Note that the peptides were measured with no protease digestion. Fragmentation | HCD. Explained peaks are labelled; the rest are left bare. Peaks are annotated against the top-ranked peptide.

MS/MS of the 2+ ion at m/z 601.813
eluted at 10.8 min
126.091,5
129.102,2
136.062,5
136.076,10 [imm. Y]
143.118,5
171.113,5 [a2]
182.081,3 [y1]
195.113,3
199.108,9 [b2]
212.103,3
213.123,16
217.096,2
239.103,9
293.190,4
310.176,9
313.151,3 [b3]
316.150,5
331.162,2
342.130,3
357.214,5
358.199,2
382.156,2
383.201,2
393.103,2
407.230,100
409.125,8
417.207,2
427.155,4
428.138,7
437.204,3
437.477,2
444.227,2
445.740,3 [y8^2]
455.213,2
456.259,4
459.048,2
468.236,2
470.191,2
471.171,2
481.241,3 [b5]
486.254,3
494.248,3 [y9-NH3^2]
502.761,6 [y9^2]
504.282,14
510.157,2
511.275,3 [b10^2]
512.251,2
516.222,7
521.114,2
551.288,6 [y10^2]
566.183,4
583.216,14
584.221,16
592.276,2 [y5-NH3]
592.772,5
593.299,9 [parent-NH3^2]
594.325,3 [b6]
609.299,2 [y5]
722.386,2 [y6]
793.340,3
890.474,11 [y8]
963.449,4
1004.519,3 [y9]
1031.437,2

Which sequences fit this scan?
TPNPALKNGQY [0.99]

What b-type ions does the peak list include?
b2, b3, b5, b6 and b10.

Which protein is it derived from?
Chondroitin sulfate proteoglycan 4 (CSPG4, Q6UVK1), residues 2310 to 2320.

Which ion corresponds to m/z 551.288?
m/z 551.288, ion y10^2, the last 10 residues (PNPALKNGQY), charge 2+.